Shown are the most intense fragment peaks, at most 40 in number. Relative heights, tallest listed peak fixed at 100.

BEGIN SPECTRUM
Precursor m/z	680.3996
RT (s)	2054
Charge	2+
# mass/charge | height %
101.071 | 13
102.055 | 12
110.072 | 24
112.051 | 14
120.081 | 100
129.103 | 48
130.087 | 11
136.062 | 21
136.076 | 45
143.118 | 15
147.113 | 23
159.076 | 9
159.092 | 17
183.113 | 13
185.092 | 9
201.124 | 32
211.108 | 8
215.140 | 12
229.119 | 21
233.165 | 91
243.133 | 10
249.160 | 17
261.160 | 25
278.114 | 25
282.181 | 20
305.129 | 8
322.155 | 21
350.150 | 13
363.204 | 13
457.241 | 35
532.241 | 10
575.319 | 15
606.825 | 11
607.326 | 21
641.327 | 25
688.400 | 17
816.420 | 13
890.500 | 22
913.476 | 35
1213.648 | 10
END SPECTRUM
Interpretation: KLEVPGYVDIVK, probability 0.55
Observed mass: 1358.785 Da
Fragment matches: [(129.10, "y1-H2O"), (136.08, "Imm-Y"), (147.11, "y1"), (890.50, "y8"), (102.06, "Imm-E"), (130.09, "y1-NH3")]

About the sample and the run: The sample was sourced from Saccharomyces cerevisiae. Conditions of this sample: material: affinity-purified protein complexes from cell lysate; medium: YPD rich medium; time: grown to OD600 1.0; extract: anti-FLAG or IgG bead affinity purification, on-bead trypsin digest. The proteins were cleaved with trypsin. MS instrument: Q Exactive HF | fragmentation: HCD.